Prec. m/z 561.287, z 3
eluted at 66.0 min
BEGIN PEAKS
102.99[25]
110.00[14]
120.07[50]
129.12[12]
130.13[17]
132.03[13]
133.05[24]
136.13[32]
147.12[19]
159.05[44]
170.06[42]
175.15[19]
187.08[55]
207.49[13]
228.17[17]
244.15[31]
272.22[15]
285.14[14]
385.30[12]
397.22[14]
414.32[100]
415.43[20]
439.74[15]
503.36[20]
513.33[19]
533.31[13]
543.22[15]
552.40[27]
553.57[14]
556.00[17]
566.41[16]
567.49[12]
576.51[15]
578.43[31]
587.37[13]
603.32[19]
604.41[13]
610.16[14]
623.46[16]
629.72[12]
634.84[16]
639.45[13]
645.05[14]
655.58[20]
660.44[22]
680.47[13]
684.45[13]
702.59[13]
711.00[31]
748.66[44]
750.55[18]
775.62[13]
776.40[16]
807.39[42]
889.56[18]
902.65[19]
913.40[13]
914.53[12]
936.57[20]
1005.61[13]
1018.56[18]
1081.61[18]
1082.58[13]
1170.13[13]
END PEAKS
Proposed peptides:
* WGVALHENDFVPAAR	0.99
Monoisotopic mass: 1680.8372 Da
Intensity explained: 34%
Protein: Myosin light chain 3, related protein (TGME49_250840, S8EP93)
Protein positions: 177-191
Annotation: 110.00 (H immonium), 120.07 (F immonium), 159.05 (W immonium), 175.15 (y(1)), 228.17 (y(2)-H2O), 244.15 (b(2)), 414.32 (y(4) or b(4)), 513.33 (y(5)), 576.51 (b(10)-H2O++), 578.43 (y(10)++), 634.84 (y(11)++ or b(11)++), 660.44 (y(6)), 748.66 (y(14)++), 889.56 (y(8)), 1018.56 (y(9))

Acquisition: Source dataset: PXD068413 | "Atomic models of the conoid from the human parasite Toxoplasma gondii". Material from Toxoplasma gondii was analysed. The digest was prepared with trypsin. Data were collected on Orbitrap Eclipse. Fragment masses are of low resolution, good to about 0.5 m/z.